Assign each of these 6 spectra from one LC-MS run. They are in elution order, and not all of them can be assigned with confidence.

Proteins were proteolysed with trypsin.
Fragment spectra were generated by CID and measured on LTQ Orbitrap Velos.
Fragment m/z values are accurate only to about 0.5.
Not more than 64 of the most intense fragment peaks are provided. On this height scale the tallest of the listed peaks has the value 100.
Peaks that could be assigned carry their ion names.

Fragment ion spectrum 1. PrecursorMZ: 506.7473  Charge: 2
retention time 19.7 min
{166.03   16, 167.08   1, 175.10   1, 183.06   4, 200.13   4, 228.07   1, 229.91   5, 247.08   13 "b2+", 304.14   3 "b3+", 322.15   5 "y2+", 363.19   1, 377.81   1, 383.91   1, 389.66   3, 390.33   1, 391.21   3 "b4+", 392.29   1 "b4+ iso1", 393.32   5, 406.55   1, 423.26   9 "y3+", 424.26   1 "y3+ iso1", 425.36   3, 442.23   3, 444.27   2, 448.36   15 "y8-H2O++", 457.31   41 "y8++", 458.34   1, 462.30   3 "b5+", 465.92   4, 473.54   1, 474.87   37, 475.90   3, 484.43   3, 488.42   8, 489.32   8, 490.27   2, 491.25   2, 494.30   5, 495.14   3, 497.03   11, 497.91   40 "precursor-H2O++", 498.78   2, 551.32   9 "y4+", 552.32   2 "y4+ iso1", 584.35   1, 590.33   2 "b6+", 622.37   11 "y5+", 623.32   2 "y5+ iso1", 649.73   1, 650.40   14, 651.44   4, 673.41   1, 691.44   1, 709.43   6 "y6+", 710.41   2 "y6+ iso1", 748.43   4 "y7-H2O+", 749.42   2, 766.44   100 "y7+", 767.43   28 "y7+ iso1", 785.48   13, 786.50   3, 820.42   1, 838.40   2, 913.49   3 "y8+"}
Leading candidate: VM(+15.99)GSAQTFR
Conf.: 99%

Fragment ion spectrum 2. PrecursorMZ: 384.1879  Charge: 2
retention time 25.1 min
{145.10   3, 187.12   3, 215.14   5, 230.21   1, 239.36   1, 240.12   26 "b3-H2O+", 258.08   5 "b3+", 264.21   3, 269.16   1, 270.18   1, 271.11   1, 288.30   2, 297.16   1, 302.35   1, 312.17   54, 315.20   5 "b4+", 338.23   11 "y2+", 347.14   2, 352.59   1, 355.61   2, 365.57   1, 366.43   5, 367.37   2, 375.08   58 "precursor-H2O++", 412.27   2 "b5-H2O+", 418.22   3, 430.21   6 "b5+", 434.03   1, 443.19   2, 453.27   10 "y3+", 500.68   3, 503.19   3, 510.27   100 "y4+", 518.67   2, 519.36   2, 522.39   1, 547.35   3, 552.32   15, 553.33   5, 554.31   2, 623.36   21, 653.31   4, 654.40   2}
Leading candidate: LSGGDYR
Conf.: 80%

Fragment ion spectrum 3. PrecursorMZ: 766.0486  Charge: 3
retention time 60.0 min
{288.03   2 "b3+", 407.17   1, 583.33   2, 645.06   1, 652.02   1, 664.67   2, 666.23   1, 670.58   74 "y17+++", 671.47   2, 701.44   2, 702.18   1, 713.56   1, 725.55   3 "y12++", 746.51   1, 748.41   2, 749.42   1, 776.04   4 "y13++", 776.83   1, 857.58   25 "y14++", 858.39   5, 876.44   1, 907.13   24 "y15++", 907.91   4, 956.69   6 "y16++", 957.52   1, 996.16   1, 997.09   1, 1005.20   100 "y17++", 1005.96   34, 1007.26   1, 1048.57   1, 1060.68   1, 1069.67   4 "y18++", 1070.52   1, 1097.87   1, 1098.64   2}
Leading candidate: TGEPVVYTFDENLDVVNKEK
Conf.: 90%

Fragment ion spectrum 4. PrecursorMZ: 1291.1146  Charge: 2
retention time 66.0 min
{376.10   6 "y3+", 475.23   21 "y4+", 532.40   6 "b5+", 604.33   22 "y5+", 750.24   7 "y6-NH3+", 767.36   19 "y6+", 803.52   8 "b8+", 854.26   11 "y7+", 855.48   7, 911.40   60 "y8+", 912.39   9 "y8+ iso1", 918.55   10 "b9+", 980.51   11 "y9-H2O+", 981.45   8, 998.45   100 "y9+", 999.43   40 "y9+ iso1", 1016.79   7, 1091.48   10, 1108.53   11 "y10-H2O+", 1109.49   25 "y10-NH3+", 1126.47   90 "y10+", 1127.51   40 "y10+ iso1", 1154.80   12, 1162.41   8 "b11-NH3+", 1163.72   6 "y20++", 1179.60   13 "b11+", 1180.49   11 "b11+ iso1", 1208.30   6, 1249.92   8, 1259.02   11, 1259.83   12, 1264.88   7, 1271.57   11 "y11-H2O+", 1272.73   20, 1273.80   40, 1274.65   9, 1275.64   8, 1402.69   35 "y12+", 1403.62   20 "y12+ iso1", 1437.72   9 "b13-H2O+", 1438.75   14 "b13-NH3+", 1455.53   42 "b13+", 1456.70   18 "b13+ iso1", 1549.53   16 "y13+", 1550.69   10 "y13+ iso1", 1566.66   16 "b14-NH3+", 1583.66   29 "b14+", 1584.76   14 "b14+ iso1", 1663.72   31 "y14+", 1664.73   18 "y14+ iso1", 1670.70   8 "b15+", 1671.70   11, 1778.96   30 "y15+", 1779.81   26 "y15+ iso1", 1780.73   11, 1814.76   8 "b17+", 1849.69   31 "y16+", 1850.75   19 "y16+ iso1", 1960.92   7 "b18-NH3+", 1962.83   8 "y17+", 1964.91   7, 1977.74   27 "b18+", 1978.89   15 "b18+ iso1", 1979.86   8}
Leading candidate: GVVYISLADNM(+15.99)LYQSGSYEVNSR
Conf.: 99%

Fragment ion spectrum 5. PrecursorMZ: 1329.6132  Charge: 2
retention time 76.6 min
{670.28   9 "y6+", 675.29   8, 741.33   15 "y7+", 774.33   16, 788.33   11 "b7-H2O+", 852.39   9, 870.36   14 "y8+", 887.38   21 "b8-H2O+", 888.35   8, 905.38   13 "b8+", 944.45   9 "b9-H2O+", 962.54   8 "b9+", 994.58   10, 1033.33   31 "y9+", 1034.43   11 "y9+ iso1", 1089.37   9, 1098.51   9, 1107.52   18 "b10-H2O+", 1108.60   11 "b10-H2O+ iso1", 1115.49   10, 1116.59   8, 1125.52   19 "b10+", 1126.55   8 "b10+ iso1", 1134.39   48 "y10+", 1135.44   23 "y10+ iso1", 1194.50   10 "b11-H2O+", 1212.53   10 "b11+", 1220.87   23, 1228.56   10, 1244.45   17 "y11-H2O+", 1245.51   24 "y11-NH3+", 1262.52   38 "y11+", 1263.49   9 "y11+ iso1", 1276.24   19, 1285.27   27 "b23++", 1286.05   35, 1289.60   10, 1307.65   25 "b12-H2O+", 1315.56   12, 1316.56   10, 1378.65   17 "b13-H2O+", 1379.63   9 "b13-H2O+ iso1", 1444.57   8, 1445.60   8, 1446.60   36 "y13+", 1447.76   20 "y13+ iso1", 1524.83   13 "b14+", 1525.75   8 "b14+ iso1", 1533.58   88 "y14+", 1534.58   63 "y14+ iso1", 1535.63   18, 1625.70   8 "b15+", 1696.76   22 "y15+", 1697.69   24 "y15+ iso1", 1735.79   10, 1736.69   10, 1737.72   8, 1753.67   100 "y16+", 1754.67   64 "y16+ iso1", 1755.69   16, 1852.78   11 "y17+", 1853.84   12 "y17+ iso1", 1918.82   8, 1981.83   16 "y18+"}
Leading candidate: LTYALDEVGYSIAQTYEANHAEEA
Conf.: 99%

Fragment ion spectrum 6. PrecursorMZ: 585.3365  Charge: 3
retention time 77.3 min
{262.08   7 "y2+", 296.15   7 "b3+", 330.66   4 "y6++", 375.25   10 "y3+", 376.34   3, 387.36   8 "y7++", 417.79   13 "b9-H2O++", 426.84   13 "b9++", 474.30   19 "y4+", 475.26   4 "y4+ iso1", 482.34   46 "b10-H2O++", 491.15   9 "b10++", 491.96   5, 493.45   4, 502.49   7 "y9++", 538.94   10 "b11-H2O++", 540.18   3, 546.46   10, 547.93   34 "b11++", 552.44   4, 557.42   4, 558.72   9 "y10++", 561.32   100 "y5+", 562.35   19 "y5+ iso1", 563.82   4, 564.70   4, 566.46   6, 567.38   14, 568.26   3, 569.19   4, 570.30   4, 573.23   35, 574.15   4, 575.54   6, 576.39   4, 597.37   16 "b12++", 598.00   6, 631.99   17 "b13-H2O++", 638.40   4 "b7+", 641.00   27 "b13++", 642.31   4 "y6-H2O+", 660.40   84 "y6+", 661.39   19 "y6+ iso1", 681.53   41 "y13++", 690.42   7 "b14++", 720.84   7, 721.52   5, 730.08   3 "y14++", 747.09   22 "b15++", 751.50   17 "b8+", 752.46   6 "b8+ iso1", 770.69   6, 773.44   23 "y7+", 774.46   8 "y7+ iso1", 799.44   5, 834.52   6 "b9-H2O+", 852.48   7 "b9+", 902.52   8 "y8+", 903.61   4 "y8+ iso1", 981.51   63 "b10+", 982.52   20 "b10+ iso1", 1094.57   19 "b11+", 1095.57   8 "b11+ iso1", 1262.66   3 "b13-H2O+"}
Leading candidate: VPVPTGSLTELVSVLDK
Conf.: 99%